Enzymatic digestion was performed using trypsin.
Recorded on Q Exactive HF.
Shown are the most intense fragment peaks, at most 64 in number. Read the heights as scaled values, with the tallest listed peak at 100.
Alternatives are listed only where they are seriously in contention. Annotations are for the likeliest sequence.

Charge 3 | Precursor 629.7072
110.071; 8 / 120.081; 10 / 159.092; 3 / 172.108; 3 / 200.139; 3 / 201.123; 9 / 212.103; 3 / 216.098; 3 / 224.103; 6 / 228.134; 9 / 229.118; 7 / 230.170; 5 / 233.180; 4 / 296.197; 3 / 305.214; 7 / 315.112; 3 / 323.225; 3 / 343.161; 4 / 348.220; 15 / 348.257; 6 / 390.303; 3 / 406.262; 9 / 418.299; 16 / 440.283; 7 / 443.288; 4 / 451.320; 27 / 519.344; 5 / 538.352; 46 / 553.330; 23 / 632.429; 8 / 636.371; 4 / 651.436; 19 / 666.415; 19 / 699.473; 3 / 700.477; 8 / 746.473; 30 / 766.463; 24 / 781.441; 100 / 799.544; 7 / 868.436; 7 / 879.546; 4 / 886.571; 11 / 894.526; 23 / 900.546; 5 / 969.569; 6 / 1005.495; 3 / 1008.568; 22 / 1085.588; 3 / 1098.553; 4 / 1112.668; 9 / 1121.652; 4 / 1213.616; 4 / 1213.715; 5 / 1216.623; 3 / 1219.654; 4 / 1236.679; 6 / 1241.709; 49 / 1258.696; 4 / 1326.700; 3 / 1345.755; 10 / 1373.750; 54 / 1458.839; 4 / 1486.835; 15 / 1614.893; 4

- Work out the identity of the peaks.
  imm F at 120.081, int(LN-CO) at 200.139, int(LS) at 201.123, int(LN) at 228.134, int(LD) at 229.118, whole tag at 305.214, int(DLN) at 343.161, b1 at 406.262, y1 at 451.320, y2 at 538.352, b2 at 553.330, y3 at 651.436, b3 at 666.415, y4 at 766.463, b4 at 781.441, y5 at 879.546, b5 at 894.526, b6 at 1008.568, b7 at 1121.652, b8-NH3 at 1219.654, b8 at 1236.679

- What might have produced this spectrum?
  1) [TMTpro]-TFLDLNLDLSK[TMTpro] [very strong, 99%]

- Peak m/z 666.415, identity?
  That's b3 at m/z 666.415, in other words the first 3 residues (TFL), charge 1+.